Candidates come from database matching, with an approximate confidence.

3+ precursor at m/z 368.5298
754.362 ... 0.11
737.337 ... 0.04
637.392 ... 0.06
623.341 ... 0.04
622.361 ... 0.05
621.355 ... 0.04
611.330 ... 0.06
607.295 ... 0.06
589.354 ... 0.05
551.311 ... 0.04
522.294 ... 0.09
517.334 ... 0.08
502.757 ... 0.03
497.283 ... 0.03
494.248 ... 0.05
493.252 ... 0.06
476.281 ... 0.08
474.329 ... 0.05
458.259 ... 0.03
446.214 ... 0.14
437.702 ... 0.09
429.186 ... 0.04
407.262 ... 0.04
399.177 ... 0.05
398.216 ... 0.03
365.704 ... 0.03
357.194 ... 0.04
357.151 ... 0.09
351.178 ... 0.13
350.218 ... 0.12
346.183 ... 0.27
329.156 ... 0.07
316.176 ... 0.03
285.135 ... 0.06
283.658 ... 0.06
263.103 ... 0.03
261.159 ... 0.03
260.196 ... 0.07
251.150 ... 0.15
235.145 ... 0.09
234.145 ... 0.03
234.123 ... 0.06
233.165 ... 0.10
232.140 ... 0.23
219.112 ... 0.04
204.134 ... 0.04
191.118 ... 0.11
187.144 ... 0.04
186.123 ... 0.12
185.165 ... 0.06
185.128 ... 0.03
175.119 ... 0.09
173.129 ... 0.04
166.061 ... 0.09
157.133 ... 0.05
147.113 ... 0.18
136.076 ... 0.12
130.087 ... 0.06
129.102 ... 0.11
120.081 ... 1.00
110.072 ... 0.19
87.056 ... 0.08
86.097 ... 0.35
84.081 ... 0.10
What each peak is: imm(L/I) = 86.097, imm(N) = 87.056, imm(H) = 110.072, imm(F) = 120.081, y1 = 175.119, a2 = 185.165, y2 = 232.140, int IH = 251.150, int HF = 285.135, y3-17 = 329.156, y3 = 346.183, b3 = 350.218, int IHF = 398.216, int HFN = 399.177, y7-17^2 = 437.702, y7^2 = 446.214, y4 = 493.252, y8-17^2 = 494.248, b4 = 497.283, y8^2 = 502.757, y5 = 607.295, b5 = 611.330, y6-17 = 737.337, y6 = 754.362
Top hit: VIHFNFNGR (99%)
Modified residues: none | Chemical formula: C51H74N16O12 | Mass error: +0.3 ppm | Explained intensity: 57% | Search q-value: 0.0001 | Protein match: glutathione transferase (PSYICH_LOCUS2439, A0A9P0CD23) | Order taken from the database: none

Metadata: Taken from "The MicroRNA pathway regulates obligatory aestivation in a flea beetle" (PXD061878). The sample is from Psylliodes chrysocephalus. The sample: material: whole body, adult females (pool of 4). The proteins underwent trypsin digestion. How were the spectra acquired? On Q Exactive, using HCD.